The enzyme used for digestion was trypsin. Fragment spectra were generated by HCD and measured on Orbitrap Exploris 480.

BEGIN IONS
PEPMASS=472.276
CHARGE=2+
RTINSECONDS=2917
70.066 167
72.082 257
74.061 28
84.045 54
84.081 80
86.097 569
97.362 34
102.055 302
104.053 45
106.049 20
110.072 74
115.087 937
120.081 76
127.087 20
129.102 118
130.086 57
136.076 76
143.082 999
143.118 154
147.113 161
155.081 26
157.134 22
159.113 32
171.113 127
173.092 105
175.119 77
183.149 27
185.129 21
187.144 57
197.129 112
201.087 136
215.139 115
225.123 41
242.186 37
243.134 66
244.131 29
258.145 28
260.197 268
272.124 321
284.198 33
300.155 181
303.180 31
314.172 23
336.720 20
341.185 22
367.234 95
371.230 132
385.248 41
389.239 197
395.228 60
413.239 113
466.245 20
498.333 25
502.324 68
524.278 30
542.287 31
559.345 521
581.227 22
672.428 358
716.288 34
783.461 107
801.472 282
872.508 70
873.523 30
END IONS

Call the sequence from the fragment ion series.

The precursor, m/z 472.276 with charge state 2+, has neutral mass 942.537 Da.

Reading the y ions from the C-terminus, with water plus a proton (19.018) as the start:
y1 147.113: +128.095 = K
y2 260.197: +113.084 = L/I
y3 389.239: +129.042 = E
y4 502.324: +113.085 = L/I
y5 559.345: +57.021 = G
y6 672.428: +113.083 = L/I
y7 801.472: +129.044 = E
y8 872.508: +71.036 = A
Beyond the last y ion, up to the whole peptide (MH+): 71.04 = A

Stepping through the b ions from the N-terminus, beginning from a proton (1.007):
b2 143.082: +142.075 = perhaps A + A
b3 272.124: +129.042 = E

The assignment is AAELGIELK, and calculation gives its mass as 942.539 Da. The masses do not tell L from I, so that choice is not read from the ladders.

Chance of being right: 99%
Ions assigned:
mz,ion
147.113,y1
260.197,y2
389.239,y3
502.324,y4
559.345,y5
672.428,y6
336.720,y6²⁺
801.472,y7
872.508,y8
143.082,b2
272.124,b3
129.102,y1-H2O
130.086,y1-NH3
242.186,y2-H2O
371.230,y3-H2O
783.461,y7-H2O
115.087,a2
244.131,a3
143.118,internal LG-CO
171.113,internal LG
173.092,internal AE-CO
201.087,internal AE
215.139,internal EL-CO
225.123,internal EL-H2O
243.134,internal EL
284.198,internal LGI
300.155,internal ELG
314.172,internal AEL
413.239,internal ELGI
84.045,immonium E-H2O
84.081,immonium K-NH3
86.097,immonium L/I
102.055,immonium E